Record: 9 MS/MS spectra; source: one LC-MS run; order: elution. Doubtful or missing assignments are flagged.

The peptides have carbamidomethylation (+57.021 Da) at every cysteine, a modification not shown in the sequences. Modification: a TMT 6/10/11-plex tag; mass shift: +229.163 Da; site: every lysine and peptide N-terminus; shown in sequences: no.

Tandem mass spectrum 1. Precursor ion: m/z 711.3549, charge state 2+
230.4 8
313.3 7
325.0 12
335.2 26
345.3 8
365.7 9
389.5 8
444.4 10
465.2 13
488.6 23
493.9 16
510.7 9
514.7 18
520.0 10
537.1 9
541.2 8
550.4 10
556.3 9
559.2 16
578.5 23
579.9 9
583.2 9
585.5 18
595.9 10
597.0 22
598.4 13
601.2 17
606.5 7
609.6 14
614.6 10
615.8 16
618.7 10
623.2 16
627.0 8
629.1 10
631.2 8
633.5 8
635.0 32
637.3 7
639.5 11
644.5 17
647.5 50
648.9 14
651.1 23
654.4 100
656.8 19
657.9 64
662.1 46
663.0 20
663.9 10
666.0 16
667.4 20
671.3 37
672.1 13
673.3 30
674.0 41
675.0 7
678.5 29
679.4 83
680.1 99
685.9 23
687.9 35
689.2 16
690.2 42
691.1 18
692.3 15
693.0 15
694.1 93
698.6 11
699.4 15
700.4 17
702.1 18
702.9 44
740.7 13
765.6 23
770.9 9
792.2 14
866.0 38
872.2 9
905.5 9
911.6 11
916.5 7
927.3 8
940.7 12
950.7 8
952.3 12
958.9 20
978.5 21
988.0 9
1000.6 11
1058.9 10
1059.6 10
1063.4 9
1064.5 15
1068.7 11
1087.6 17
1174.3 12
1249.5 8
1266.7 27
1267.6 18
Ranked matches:
* QNSAISQECR (confidence 55%)
Assignments: 335.2 -> y2, 444.4 -> a2, 541.2 -> b3-H2O, 559.2 -> b3, 679.4 -> y5, 792.2 -> y6, 950.7 -> y8, 1064.5 -> y9, 1087.6 -> b8

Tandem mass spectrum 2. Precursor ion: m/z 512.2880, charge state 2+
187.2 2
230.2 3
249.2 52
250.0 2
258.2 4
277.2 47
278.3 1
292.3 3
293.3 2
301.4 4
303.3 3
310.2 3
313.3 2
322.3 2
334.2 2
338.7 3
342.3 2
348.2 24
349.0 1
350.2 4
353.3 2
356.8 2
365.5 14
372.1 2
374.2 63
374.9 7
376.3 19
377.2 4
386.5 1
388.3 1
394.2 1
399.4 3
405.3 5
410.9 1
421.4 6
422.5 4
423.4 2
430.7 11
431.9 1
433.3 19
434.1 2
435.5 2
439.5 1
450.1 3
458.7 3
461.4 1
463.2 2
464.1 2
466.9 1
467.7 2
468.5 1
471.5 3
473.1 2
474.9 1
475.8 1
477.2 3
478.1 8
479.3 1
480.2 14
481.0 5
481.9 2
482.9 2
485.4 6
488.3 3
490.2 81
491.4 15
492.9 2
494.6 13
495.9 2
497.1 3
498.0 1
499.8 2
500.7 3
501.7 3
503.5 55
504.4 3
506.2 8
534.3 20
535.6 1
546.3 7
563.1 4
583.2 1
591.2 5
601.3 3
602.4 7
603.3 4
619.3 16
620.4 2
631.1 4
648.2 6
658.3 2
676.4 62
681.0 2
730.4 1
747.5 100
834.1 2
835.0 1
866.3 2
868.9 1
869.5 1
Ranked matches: no confident match

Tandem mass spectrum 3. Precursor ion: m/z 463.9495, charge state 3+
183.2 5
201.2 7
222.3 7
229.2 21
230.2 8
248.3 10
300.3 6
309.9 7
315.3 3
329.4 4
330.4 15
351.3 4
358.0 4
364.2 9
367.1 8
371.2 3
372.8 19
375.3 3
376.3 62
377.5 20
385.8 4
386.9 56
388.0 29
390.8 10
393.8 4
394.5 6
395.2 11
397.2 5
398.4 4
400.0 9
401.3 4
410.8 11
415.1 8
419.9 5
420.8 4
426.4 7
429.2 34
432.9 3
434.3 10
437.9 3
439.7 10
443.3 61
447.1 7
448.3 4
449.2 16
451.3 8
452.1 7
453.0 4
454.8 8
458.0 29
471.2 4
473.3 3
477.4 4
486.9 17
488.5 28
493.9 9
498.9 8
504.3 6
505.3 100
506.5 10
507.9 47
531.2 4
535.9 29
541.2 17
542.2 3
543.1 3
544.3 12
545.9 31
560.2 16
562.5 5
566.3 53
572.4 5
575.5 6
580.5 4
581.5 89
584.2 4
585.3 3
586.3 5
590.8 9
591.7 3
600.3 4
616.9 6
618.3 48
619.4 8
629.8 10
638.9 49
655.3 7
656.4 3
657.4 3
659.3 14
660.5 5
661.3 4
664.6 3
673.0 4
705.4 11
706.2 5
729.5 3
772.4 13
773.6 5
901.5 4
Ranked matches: unknown

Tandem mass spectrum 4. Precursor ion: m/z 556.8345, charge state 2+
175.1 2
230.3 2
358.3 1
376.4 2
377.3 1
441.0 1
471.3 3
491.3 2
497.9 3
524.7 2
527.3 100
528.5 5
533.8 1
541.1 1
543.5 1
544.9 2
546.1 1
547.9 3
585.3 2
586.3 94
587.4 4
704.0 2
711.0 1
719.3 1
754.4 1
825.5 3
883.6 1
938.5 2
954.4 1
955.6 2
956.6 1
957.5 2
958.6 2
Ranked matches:
* GALDPAALR (confidence 90%)
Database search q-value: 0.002
Assignments: 175.1 -> y1, 471.3 -> b3, 527.3 -> y5, 547.9 -> p-H2O++, 586.3 -> b4, 587.4 -> b4 isotope, 825.5 -> b7, 938.5 -> b8

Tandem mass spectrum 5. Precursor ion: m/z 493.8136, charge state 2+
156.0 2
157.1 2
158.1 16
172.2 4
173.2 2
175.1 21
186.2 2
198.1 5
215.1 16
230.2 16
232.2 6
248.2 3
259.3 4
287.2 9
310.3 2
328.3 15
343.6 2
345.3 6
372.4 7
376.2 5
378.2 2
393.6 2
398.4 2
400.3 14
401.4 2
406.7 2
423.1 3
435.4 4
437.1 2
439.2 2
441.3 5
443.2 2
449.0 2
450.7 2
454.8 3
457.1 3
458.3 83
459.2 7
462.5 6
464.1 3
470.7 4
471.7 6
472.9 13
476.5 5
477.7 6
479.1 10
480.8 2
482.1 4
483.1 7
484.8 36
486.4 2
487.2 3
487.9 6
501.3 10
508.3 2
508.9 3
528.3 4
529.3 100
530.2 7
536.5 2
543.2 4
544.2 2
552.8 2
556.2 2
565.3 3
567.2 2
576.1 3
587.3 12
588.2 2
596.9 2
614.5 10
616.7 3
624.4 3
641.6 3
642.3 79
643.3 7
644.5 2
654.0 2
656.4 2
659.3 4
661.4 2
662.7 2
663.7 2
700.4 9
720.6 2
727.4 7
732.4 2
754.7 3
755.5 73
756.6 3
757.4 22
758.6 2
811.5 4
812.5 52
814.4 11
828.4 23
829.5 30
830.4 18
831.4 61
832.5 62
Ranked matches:
* GLELLGR (confidence 95%)
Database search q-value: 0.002
Assignments: 157.1 -> y1-H2O, 158.1 -> y1-NH3, 175.1 -> y1, 215.1 -> y2-NH3, 232.2 -> y2, 287.2 -> b1, 345.3 -> y3, 400.3 -> b2, 401.4 -> b2 isotope, 441.3 -> y4-NH3, 458.3 -> y4, 459.2 -> y4 isotope, 484.8 -> p-H2O++, 501.3 -> a3, 529.3 -> b3, 530.2 -> b3 isotope, 587.3 -> y5, 588.2 -> y5 isotope, 624.4 -> b4-H2O, 642.3 -> b4, 643.3 -> b4 isotope, 700.4 -> y6, 755.5 -> b5, 756.6 -> b5 isotope, 812.5 -> b6

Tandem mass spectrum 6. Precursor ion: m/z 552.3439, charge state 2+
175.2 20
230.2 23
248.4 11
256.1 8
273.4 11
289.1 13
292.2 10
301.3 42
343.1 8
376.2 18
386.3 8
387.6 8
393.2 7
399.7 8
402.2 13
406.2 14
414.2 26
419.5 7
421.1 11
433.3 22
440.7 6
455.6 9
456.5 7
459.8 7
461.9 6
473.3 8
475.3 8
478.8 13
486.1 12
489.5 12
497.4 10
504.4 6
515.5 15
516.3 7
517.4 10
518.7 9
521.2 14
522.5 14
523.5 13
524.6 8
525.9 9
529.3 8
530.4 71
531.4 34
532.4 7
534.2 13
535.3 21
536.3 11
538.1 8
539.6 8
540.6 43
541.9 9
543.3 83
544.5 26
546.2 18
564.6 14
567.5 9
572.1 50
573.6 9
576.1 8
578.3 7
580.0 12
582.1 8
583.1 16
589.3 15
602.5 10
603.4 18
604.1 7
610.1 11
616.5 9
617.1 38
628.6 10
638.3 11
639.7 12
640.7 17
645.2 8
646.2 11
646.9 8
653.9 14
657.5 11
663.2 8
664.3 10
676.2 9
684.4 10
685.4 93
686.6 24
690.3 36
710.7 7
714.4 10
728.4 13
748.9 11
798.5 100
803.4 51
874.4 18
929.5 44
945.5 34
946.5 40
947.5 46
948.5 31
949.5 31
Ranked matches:
* AITGLLMR (confidence 95%)
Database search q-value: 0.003
Assignments: 175.2 -> y1, 289.1 -> y2-NH3, 386.3 -> a2, 393.2 -> y7-H2O++, 402.2 -> y3-NH3 or y7++, 414.2 -> b2, 497.4 -> b3-H2O, 543.3 -> p-H2O++, 589.3 -> y5, 685.4 -> b5, 690.3 -> y6, 798.5 -> b6, 803.4 -> y7, 929.5 -> b7

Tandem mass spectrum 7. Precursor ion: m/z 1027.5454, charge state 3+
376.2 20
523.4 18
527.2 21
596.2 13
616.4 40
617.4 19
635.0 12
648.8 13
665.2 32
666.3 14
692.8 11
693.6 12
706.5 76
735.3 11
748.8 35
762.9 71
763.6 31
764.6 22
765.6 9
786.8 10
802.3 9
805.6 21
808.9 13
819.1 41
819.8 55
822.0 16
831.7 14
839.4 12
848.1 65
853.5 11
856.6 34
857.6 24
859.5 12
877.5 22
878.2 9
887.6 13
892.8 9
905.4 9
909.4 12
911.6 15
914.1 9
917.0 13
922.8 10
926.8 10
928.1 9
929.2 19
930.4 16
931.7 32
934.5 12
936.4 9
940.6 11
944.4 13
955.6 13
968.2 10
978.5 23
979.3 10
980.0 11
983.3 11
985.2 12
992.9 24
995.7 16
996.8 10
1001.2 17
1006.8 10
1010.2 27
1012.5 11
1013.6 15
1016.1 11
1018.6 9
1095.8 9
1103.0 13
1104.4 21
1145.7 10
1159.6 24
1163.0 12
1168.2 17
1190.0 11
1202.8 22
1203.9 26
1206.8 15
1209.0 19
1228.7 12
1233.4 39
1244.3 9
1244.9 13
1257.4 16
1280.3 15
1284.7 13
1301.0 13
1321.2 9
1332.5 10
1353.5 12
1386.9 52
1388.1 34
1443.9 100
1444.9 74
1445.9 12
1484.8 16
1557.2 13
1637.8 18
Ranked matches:
* SSPDPTDTHEDLIGPSPEVLVAAFK (confidence 98%)
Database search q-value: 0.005
Assignments: 376.2 -> y1, 523.4 -> y2, 616.4 -> b4, 617.4 -> b4 isotope, 665.2 -> y4, 666.3 -> y4 isotope, 706.5 -> b11++, 762.9 -> b12++, 819.8 -> b13++, 848.1 -> b14++, 877.5 -> y6, 1012.5 -> b8-H2O, 1202.8 -> y9, 1209.0 -> b21++, 1233.4 -> y21++, 1244.3 -> b22++, 1353.5 -> b24++, 1386.9 -> y11, 1388.1 -> y11 isotope, 1443.9 -> y12, 1444.9 -> y12 isotope, 1637.8 -> b13

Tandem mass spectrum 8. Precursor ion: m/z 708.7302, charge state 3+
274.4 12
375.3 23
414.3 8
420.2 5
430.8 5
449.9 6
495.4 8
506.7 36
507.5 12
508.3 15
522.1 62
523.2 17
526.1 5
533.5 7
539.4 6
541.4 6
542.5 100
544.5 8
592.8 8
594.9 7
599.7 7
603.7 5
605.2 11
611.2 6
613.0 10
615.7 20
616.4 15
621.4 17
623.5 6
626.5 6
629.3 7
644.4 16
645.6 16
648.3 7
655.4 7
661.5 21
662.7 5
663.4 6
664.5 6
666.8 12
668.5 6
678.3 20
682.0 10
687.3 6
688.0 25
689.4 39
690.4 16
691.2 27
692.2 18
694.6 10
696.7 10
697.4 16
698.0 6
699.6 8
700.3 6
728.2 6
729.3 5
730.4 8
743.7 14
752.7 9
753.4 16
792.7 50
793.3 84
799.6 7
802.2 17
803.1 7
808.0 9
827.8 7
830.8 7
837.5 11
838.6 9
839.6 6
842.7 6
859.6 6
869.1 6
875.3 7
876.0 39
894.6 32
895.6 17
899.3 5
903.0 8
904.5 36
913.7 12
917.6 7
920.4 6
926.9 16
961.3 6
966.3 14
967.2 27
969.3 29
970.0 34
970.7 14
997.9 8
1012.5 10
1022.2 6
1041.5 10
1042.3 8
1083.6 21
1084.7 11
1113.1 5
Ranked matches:
* CSIVPLLAFGESVFTVR (confidence 98%)
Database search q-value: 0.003
Assignments: 375.3 -> y3, 522.1 -> y4, 523.2 -> y4 isotope, 542.5 -> b8++, 615.7 -> b9++, 621.4 -> y5, 644.4 -> b10++, 689.4 -> b4, 690.4 -> b4 isotope, 743.7 -> b12-H2O++, 752.7 -> b12++, 793.3 -> b13-H2O++, 802.2 -> b13++, 837.5 -> y7, 876.0 -> b14++, 894.6 -> y8, 895.6 -> y8 isotope, 1012.5 -> b7, 1041.5 -> y9, 1042.3 -> y9 isotope, 1083.6 -> b8, 1084.7 -> b8 isotope

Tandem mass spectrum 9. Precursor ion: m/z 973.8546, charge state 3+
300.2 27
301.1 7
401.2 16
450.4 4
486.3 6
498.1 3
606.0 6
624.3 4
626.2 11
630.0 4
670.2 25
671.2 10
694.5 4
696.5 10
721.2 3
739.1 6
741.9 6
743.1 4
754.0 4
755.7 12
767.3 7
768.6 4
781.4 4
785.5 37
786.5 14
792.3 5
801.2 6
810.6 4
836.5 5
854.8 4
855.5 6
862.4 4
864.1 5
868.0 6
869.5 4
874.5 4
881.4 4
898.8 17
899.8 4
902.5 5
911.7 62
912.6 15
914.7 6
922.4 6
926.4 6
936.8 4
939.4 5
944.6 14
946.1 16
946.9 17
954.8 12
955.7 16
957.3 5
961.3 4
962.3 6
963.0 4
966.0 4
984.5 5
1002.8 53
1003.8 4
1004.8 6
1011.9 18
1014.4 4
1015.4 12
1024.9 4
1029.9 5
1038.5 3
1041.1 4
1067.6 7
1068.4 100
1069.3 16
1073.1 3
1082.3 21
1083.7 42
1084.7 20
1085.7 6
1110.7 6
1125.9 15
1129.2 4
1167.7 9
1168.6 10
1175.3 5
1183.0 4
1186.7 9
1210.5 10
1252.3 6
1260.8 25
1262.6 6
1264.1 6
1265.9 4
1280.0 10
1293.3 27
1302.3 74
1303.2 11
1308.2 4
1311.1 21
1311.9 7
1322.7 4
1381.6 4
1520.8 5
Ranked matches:
* LYVYTDVPEAEAQLSLLDPATTPIA (confidence 90%)
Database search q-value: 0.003
Assignments: 300.2 -> y3, 401.2 -> y4, 670.2 -> y7, 671.2 -> y7 isotope, 755.7 -> b11++, 785.5 -> y8, 786.5 -> y8 isotope, 869.5 -> b5, 898.8 -> y9, 899.8 -> y9 isotope, 911.7 -> b14++, 946.1 -> b15-H2O++, 984.5 -> b6, 1002.8 -> b16-H2O++, 1011.9 -> b16++ or y10, 1068.4 -> b17++, 1083.7 -> b7, 1084.7 -> b7 isotope, 1125.9 -> b18++, 1311.1 -> b22++

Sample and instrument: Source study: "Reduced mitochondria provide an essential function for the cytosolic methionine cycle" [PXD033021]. The sample originates from Paratrimastix pyriformis. Sample conditions: material: cells; tmt channels: differential centrifugation subcellular fractions (LOPIT). Protease: trypsin. The fragmentation method was CID, and the measurements were made on Orbitrap Fusion. The fragment scans are low resolution (about ±0.5 m/z).